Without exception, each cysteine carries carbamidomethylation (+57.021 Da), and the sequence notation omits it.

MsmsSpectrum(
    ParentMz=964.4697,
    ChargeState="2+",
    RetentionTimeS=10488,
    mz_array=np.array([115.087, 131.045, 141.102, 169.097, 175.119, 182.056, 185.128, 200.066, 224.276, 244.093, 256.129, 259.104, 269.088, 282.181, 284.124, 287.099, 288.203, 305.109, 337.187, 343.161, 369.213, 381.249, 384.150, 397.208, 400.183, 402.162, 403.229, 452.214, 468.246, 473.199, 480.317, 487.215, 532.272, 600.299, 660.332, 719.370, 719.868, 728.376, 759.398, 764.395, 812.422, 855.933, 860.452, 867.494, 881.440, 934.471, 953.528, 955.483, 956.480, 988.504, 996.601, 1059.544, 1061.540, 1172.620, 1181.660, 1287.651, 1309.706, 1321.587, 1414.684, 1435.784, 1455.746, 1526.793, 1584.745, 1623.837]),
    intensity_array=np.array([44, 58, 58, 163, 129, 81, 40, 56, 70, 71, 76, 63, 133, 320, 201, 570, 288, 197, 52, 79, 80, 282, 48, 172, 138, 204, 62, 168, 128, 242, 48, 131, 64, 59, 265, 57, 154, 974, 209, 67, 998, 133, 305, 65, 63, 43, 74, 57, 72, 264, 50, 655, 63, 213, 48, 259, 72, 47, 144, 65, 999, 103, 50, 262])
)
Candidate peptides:
1. [+43.0058]-SSSPAPADIAQTVQEDLR	secure, 99%
Error: -1.8 ppm
Intensity explained: 78%
Bond coverage: 16 of 17
Species: Homo sapiens
Measured neutral mass: 1926.925 Da
Order not shown by the fragments: P6-A7
Fragment annotation: 131.045 b1, 141.102 internal-PA-28, 169.097 internal-PA, 175.119 y1, 185.128 internal-IA, 200.066 b2-18, 256.129 internal-SPA, 284.124 internal-PAD, 287.099 b3-18, 288.203 y2, 305.109 b3, 337.187 internal-PAPA, 343.161 internal-SSPA, 384.150 b4-18, 397.208 internal-PADI, 402.162 b4, 403.229 y3, 452.214 internal-PAPAD, 468.246 internal-PADIA, 473.199 b5, 532.272 y4, 660.332 y5, 719.370 y13-18^2, 719.868 y13-17^2, 728.376 y13^2, 759.398 y6, 812.422 y15^2, 855.933 y16^2, 860.452 y7, 988.504 y8, 1059.544 y9, 1172.620 y10, 1287.651 y11, 1455.746 y13, 1526.793 y14, 1623.837 y15

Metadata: In terms of species, the sample is from Homo sapiens. Conditions of this sample: material: cells; strain: 143B.TK- and its rho0 derivative (mixed); method: SILAC labelling, Q Exactive; silac mix: rho0 cells versus parental 143B.TK- cells. Peptides were generated by digestion with trypsin. MS/MS fragmentation: HCD.